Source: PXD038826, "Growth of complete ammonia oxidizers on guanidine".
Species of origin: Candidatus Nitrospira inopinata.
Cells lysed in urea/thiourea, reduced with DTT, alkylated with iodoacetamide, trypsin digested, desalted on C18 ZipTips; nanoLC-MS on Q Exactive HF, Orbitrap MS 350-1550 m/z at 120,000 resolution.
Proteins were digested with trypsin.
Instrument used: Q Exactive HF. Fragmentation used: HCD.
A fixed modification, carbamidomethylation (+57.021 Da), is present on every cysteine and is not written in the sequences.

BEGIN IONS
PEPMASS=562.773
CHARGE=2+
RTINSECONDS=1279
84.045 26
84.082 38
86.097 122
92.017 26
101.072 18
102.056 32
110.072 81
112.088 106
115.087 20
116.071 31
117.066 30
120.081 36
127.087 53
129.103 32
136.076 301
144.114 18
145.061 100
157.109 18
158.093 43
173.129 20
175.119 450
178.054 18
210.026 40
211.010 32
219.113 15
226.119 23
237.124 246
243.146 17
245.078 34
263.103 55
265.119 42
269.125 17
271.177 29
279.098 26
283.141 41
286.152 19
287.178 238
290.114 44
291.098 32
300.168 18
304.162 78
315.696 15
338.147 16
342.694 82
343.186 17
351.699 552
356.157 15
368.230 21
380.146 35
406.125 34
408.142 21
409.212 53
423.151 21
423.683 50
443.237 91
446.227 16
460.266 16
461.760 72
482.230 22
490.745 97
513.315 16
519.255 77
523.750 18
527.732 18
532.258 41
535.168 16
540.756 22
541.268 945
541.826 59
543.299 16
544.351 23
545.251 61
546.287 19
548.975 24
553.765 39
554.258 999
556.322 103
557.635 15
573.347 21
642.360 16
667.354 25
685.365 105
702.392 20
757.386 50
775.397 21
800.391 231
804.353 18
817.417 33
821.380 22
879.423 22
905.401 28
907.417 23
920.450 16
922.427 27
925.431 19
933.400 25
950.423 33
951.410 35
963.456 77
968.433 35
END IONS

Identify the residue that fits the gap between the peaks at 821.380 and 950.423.
Delta = 129.043; match: glutamate (E) (residue mass 129.043).

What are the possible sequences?
(+43.01)-TYDELRER
Confidence: high

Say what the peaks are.
E-H2O immonium 84.045
L/I immonium 86.097
E immonium 102.056
R-NH3 immonium 112.088
a1+ 117.066
Y immonium 136.076
b1+ 145.061
y1-H2O+ 157.109
y1-NH3+ 158.093
y1+ 175.119
int. DE 245.078
int. YD 279.098
y2-H2O+ 286.152
y4++ 287.178
b2-H2O+ 290.114
y2+ 304.162
y5-H2O++ 342.694
y5-NH3++ 343.186
y5++ 351.699
int. YDE 408.142
y6++ 409.212
b3+ 423.151
y3-NH3+ 443.237
y3+ 460.266
y7-NH3++ 482.230
y7++ 490.745
precursor-H2O++ 553.765
precursor-NH3++ 554.258
y4-NH3+ 556.322
y4+ 573.347
y5-NH3+ 685.365
y5+ 702.392
y6-NH3+ 800.391
b6-NH3+ 804.353
y6+ 817.417
b6+ 821.380
a7+ 922.427
b7-NH3+ 933.400
b7+ 950.423
y7-NH3+ 963.456